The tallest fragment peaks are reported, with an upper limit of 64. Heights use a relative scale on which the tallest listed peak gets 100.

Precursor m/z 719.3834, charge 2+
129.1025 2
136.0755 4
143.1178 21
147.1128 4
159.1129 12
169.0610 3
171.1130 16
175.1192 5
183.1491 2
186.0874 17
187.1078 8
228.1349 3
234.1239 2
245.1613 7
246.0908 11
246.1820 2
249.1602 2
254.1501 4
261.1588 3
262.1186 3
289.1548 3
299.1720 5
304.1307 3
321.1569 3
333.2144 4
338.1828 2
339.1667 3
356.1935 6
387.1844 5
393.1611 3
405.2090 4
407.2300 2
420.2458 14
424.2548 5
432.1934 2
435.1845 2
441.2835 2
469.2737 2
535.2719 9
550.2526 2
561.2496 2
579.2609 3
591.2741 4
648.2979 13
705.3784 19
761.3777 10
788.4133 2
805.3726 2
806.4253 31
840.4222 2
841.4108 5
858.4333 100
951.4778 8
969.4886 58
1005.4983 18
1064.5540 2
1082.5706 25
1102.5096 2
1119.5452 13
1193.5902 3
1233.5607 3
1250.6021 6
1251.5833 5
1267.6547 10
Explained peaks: 129.1025 y1-H2O, 136.0755 imm. Y, 143.1178 a2, 147.1128 y1, 171.1130 b2, 186.0874 internal GQ, 228.1349 b3, 246.1820 y2, 299.1720 internal IGQ, 333.2144 y3, 338.1828 b4-H2O, 339.1667 b4-NH3, 356.1935 b4, 420.2458 y4, 441.2835 a5, 469.2737 b5, 535.2719 y5, 705.3784 y7, 788.4133 y8-H2O, 806.4253 y8, 951.4778 y9-H2O, 969.4886 y9, 1064.5540 y10-H2O, 1082.5706 y10, 1267.6547 y12
Top candidate: GIGQIYTGLDSSVK (confidence 99%)
Modifications: none
Calculated monoisotopic mass: 1436.7511 Da
Precursor error: +0.8 ppm
Bond coverage: 11 of 13
Protein: 3-hydroxyacyl-CoA dehydrogenase NAD binding domain-containing protein (g.34301, A0A1B6FJZ4)
Order taken from the database: G1-I2, G8-L9
Another precursor seems to contribute: SVMNFPIGGETER, charge 2, m/z 718.85; its peaks: 175.1192 y1, 187.1078 b2, 405.2090 y3, 432.1934 b4, 579.2609 b5, 591.2741 y5, 648.2979 y6, 761.3777 y7, 858.4333 y8, 1005.4983 y9, 1119.5452 y10

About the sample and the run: Recorded for this sample: organism: Cuerna striata; material: spermatostyles (pooled from several males); extract: SDS-PAGE gel slice, in-gel tryptic digest; fraction: gel slice 3. For digestion, trypsin was used. Tandem mass spectra were obtained on Orbitrap Fusion Lumos.